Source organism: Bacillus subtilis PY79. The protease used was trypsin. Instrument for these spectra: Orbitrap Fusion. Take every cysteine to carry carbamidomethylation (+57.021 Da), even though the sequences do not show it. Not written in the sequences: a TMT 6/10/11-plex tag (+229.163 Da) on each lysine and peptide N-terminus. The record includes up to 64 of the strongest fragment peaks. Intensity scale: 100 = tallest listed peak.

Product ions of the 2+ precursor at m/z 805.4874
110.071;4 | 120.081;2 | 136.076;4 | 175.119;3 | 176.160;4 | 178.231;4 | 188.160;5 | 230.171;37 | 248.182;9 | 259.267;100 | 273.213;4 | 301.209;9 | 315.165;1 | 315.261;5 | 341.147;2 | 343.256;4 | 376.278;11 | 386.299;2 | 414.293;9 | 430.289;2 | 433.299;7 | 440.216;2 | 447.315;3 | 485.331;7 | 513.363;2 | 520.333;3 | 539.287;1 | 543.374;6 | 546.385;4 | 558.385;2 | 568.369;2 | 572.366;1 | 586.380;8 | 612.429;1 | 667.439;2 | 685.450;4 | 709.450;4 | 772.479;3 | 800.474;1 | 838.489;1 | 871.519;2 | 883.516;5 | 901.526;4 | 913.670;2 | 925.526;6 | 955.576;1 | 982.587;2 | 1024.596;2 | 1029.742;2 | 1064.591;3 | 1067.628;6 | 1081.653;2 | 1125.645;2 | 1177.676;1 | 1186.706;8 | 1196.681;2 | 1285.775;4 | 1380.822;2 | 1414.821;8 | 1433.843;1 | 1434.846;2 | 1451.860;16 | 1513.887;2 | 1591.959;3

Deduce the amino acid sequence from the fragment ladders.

The uncharged mass of the precursor at m/z 805.4874 (2+) is 1608.960 Da.

We read the y series from the C-terminus, starting from water plus a proton (19.018):
y1 376.278: +357.260 = K(+229.16)
y2 433.299: +57.021 = G
y3 546.385: +113.086 = L/I
y4 709.450: +163.065 = Y
y5 838.489: +129.039 = E
y6 925.526: +87.037 = S
y7 1024.596: +99.070 = V
y8 1125.645: +101.049 = T
y9 1196.681: +71.036 = A
The last y ion falls 413.29 short of MH+, which corresponds to a gap consistent with A + L/I, after taking off the terminal +229.16

b ladder as read from the N-terminus, with a proton (1.007) as the base:
b1 301.209: +300.202 = A with the terminal +229.16
b2 414.293: +113.084 = L/I
b3 485.331: +71.038 = A
b4 586.380: +101.049 = T
b5 685.450: +99.070 = V
b6 772.479: +87.029 = S
b7 901.526: +129.047 = E
b8 1064.591: +163.065 = Y
b9 1177.676: +113.085 = L/I
Between the last b ion and the whole peptide (MH+ - H2O): 414.28 = a gap consistent with G + K(+229.16)

The assignment is ALATVSEYLGK, and calculation gives its mass as 1608.949 Da. The masses do not tell L from I, so that choice is not read from the ladders.

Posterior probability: 0.90
Peak assignments:
136.076: imm. Y
230.171: cleaved tag
273.213: a1
301.209: b1
376.278: y1
386.299: a2
414.293: b2
433.299: y2
485.331: b3
546.385: y3
558.385: a4
568.369: b4-H2O
586.380: b4
667.439: b5-H2O
685.450: b5
709.450: y4
772.479: b6
838.489: y5
883.516: b7-H2O
901.526: b7
925.526: y6
1024.596: y7
1064.591: b8
1125.645: y8
1177.676: b9
1196.681: y9